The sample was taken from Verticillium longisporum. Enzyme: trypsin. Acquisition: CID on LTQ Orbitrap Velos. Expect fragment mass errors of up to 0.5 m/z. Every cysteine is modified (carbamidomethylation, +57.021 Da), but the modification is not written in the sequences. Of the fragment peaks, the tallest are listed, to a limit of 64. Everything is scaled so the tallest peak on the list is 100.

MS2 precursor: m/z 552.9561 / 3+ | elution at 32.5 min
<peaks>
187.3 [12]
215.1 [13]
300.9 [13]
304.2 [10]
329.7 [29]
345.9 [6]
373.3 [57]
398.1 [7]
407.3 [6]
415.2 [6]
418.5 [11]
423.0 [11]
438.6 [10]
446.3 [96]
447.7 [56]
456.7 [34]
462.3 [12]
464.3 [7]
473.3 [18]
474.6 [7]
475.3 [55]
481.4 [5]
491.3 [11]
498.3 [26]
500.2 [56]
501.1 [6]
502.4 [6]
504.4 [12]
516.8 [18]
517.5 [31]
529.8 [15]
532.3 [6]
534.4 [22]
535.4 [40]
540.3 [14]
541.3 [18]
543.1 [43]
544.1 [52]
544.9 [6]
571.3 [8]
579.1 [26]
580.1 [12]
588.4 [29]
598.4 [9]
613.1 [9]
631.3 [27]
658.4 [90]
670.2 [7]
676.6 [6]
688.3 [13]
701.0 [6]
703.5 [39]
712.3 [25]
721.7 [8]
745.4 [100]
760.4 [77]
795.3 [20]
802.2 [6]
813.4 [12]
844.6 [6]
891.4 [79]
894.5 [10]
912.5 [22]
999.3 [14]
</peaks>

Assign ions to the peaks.
329.7 → y6^2
373.3 → y7^2
398.1 → b8-H2O^2
407.3 → b8^2
423.0 → y8^2
447.7 → b9-H2O^2
456.7 → b9^2
462.3 → y4
464.3 → y9-H2O^2
473.3 → y9^2
491.3 → b10-H2O^2
498.3 → b5
500.2 → b10^2
571.3 → y11-H2O^2
598.4 → b12^2
658.4 → y6
701.0 → y13^2
712.3 → b7
745.4 → y7
813.4 → b8
844.6 → y8
894.5 → b9-H2O
912.5 → b9

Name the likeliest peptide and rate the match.
AGQQIDVTVSPVESAR (prob. 0.99)